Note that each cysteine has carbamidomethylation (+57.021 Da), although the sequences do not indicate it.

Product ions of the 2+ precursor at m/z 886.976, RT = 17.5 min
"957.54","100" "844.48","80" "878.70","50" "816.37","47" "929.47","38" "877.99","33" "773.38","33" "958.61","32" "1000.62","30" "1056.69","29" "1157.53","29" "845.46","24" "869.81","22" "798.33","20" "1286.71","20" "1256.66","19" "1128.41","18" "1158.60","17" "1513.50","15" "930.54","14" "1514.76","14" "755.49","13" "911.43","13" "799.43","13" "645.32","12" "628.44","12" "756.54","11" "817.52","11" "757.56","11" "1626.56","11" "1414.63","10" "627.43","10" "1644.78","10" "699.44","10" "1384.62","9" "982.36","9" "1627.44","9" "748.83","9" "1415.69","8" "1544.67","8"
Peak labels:
y8 957.54
y7 844.48
b7 816.37
b8 929.47
precursor-H2O^2 877.99
y6 773.38
y8+i 958.61
b9 1000.62
y9 1056.69
y10 1157.53
y7+i 845.46
b7-H2O 798.33
y11 1286.71
b11 1256.66
y10+i 1158.60
b8+i 930.54
b8-H2O 911.43
b7-H2O+i 799.43
y5 645.32
b7+i 817.52
y12 1414.63
y14 1644.78
b12 1384.62
y12+i 1415.69
Interpretation: KTEQETVLAQQQEIK
Assignment confidence: 99%
Mods: none
Elemental formula: C75H129N21O28
Cleavages seen: 11 of 14
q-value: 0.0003
Protein: Peptidoglycan DD-metalloendopeptidase family protein (FXB42_08500, A0A5D0WQ24)
Location: 184-198
Organism: Acetobacterium wieringae
Residues the ladder does not order: T2-E3, E13-K15

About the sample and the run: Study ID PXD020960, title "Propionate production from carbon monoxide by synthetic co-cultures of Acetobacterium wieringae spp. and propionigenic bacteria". The study covers Acetobacterium wieringae and Anaerotignum neopropionicum DSM 3847. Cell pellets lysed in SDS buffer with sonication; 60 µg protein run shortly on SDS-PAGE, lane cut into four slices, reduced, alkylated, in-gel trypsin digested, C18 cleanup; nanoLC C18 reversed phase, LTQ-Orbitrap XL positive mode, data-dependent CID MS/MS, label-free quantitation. The peptides result from digestion with trypsin. The experiment used CID for fragmentation. Fragment masses are of low resolution, good to about 0.5 m/z.